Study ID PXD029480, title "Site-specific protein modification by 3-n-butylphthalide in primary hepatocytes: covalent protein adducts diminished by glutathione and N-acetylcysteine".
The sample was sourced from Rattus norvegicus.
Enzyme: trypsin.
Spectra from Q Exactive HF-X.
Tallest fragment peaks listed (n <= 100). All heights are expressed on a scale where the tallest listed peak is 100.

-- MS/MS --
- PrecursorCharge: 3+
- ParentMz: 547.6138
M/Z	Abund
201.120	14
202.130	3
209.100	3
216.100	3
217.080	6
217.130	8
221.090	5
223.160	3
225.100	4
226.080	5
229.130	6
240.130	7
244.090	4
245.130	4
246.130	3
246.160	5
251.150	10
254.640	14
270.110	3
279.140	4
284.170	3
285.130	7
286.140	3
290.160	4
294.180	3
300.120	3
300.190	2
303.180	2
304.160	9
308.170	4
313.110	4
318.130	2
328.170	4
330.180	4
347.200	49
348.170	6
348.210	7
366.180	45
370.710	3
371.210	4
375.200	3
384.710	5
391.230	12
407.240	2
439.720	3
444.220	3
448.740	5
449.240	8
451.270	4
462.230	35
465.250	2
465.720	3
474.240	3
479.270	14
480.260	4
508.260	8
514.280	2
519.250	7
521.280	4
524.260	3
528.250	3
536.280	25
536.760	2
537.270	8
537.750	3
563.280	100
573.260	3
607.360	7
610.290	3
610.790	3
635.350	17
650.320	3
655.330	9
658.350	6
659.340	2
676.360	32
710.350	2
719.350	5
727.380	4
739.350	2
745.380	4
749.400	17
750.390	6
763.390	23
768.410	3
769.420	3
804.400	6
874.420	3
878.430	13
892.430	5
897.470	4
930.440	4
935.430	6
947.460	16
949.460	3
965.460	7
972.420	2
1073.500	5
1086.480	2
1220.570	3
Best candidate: DIHLGVNESLTDTAR
Posterior probability: 99%
Other contenders: n/a
Cleavages seen: 11 of 14
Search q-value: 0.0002
From protein: Ornithine transcarbamylase, mitochondrial (Otc, P00481)
Protein positions: 115-129
Taxon: Rattus norvegicus
Labelled peaks: 201.120: a2; 217.080: internal ES; 226.080: internal NE-H2O; 229.130: y2-NH3; 240.130: b4++; 244.090: internal NE; 246.160: y2; 251.150: internal IH; 300.120: internal TDT-H2O; 308.170: internal HLG; 318.130: internal TDT; 330.180: y3-NH3; 347.200: y3; 348.170: b3-H2O; 366.180: b3; 375.200: b7++; 407.240: internal HLGV; 439.720: b8++; 444.220: y4-H2O; 462.230: y4; 474.240: b9-H2O++; 479.270: b4; 536.280: b5; 563.280: y5; 635.350: b6; 658.350: y6-H2O; 659.340: y6-NH3; 676.360: y6; 745.380: y7-H2O; 749.400: b7; 763.390: y7; 874.420: y8-H2O; 878.430: b8; 892.430: y8; 947.460: b9-H2O; 965.460: b9